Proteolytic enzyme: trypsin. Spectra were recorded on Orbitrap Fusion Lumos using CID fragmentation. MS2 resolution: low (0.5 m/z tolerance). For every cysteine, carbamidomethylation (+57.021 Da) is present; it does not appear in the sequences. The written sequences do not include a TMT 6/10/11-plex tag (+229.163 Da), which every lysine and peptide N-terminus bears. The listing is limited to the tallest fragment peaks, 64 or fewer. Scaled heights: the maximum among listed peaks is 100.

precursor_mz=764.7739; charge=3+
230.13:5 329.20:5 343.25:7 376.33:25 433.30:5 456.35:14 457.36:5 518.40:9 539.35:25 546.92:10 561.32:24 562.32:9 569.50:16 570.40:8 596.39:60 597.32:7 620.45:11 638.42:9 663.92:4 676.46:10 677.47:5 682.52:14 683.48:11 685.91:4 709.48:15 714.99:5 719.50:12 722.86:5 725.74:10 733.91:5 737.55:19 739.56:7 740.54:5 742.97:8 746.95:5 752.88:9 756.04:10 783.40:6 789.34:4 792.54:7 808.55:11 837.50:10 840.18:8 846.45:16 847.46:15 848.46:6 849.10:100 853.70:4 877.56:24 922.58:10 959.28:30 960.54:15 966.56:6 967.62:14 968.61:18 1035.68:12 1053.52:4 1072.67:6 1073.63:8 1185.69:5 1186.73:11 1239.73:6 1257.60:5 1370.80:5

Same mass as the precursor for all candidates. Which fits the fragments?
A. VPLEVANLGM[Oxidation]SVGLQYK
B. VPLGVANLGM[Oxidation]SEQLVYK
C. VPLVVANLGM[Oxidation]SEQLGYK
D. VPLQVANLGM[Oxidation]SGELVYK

Answer: C (VPLVVANLGM[Oxidation]SEQLGYK).

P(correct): 0.99
Peak annotations: {"b1": 329.20, "y1": 376.33, "b8^2": 518.40, "y2 or b3": 539.35, "b9^2": 546.92, "y3": 596.39, "y3 M+1": 597.32, "b4": 638.42, "b11^2": 663.92, "y10^2": 685.91, "y4": 709.48, "b5-18 or b12-18^2": 719.50, "y11-18^2": 733.91, "b5": 737.55, "y11^2": 742.97, "b13-18^2": 783.40, "b13^2": 792.54, "b6": 808.55, "y5": 837.50, "b14-18^2": 840.18, "b14^2": 849.10, "y14^2 or b15^2": 877.56, "b7": 922.58, "b16^2": 959.28, "y6": 966.56, "b8": 1035.68, "y7": 1053.52, "b10": 1239.73, "y9": 1257.60, "y10": 1370.80}